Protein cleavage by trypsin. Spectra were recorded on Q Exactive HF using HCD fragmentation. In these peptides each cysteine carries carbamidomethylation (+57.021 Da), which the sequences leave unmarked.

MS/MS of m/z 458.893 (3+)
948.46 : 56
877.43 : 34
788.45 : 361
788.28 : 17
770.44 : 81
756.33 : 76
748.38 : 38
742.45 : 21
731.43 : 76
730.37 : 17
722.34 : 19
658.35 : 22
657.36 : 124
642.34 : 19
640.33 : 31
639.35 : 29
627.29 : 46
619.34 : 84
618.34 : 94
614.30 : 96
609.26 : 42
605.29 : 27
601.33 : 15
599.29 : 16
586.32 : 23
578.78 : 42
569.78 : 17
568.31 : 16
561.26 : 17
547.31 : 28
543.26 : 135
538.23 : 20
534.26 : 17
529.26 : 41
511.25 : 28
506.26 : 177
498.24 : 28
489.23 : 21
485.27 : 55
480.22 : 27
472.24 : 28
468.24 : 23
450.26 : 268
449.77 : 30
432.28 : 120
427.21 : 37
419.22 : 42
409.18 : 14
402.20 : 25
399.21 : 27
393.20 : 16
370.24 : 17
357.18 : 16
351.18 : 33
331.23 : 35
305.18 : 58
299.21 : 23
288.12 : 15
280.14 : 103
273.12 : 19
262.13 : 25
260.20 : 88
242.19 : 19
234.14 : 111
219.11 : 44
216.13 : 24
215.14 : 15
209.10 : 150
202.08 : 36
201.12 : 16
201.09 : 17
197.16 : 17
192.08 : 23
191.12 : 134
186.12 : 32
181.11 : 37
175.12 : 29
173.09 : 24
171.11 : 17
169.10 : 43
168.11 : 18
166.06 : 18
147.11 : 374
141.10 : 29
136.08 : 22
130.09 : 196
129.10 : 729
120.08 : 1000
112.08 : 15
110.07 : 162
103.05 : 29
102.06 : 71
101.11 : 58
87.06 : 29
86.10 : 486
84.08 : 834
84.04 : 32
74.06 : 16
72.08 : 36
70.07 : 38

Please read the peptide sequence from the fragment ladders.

With a charge of 3+, the precursor at m/z 458.893 amounts to 1373.657 Da as a neutral molecule.

The y series is read from the C-terminus and starts from water plus a proton (19.018):
y1 147.11: +128.09 = K
y2 234.14: +87.03 = S
y3 305.18: +71.04 = A
y4 419.22: +114.04 = N
y5 506.26: +87.04 = S
y6 619.34: +113.08 = L/I
y7 748.38: +129.04 = E
y8 877.43: +129.05 = E
y9 948.46: +71.03 = A
The last y ion falls 426.20 short of MH+, which corresponds to a stretch of undetermined residues

b ladder, starting at 1.007 for a proton, read from the N-terminus:
b2 219.11: +218.10 = a gap (could be A + F, in either order)
b4 427.21: +208.10 = a gap (could be A + H, in either order)
b5 498.24: +71.03 = A
b6 627.29: +129.05 = E
b7 756.33: +129.04 = E

Reading, N- to C-terminus: <gap 218.10><gap 208.10>AEELSNASK (unresolved stretches are given as masses). L stands for leucine or isoleucine, which have the same mass.

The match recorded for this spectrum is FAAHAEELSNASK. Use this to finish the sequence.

218.10 = FA (calculated 218.106)
208.10 = AH (calculated 208.096)
The peptide's calculated mass is 1373.658 Da.

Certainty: almost certain
Fragment ions:
147.11 y1
74.06 y1(2+)
234.14 y2
305.18 y3
419.22 y4
506.26 y5
619.34 y6
748.38 y7
877.43 y8
948.46 y9
543.26 y10(2+)
578.78 y11(2+)
614.30 y12(2+)
219.11 b2
427.21 b4
498.24 b5
627.29 b6
756.33 b7
129.10 y1-H2O
130.09 y1-NH3
216.13 y2-H2O
402.20 y4-NH3
489.23 y5-NH3
601.33 y6-H2O
730.37 y7-H2O
534.26 y10-H2O(2+)
569.78 y11-H2O(2+)
605.29 y12-H2O(2+)
191.12 a2
399.21 a4
173.09 int. AE-CO
181.11 int. AH-CO
201.09 int. AE
201.12 int. LS
202.08 int. SN
209.10 int. AH
273.12 int. SNA
280.14 int. AAH
351.18 int. AAHA
409.18 int. AHAE
84.04 immonium E-H2O
84.08 immonium K-NH3
86.10 immonium L/I
87.06 immonium N
101.11 immonium K
102.06 immonium E
110.07 immonium H
120.08 immonium F
Another precursor seems to contribute: KGLADTALK (2+), giving b2 186.12, y2 260.20, b3 299.21, y3 331.23, b4 370.24, y4 432.28, b5 485.27, y5 547.31, b6 586.32, y6 618.34, y7 731.43, b8 770.44, y8 788.45